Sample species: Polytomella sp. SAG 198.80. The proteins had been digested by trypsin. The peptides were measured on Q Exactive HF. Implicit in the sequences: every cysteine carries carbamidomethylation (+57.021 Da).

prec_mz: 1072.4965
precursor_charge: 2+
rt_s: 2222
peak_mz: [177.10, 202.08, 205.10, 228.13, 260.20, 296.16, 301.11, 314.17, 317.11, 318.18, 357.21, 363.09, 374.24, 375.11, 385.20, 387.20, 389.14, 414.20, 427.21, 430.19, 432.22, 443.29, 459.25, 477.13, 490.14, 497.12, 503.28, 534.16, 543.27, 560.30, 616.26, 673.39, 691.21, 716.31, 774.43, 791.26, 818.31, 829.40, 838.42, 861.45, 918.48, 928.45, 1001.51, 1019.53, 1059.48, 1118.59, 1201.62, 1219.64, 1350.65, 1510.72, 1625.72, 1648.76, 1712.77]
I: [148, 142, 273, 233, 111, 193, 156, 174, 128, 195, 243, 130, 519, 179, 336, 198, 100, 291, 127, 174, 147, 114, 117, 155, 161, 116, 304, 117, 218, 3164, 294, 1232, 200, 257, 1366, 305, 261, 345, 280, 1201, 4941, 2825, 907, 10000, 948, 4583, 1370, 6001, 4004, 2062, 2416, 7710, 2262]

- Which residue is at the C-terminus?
  K, that is, lysine.

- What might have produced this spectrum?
  GFINSDCMTVTGSTIGENLK
Certainty: confident, 99%
Alternative assignments: -

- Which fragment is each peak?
  177.10 (a2+) | 202.08 (internal NS) | 205.10 (b2+) | 228.13 (internal IN) | 260.20 (y2+) | 301.11 (internal GEN) | 317.11 (internal NSD) | 318.18 (b3+) | 357.21 (y3-NH3+) | 363.09 (internal SDC) | 374.24 (y3+) | 414.20 (internal IGEN) | 430.19 (internal INSD) | 432.22 (b4+) | 477.13 (internal NSDC) | 503.28 (y4+) | 543.27 (y5-NH3+) | 560.30 (y5+) | 616.26 (b6-H2O+) | 673.39 (y6+) | 774.43 (y7+) | 861.45 (y8+) | 918.48 (y9+) | 1001.51 (y10-H2O+) | 1019.53 (y10+) | 1118.59 (y11+) | 1201.62 (y12-H2O+) | 1219.64 (y12+) | 1510.72 (y14+) | 1625.72 (y15+) | 1712.77 (y16+)

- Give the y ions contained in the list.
  y2, y3, y4, y5, y6, y7, y8, y9, y10, y11, y12, y14, y15 and y16.

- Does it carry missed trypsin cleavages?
  Zero.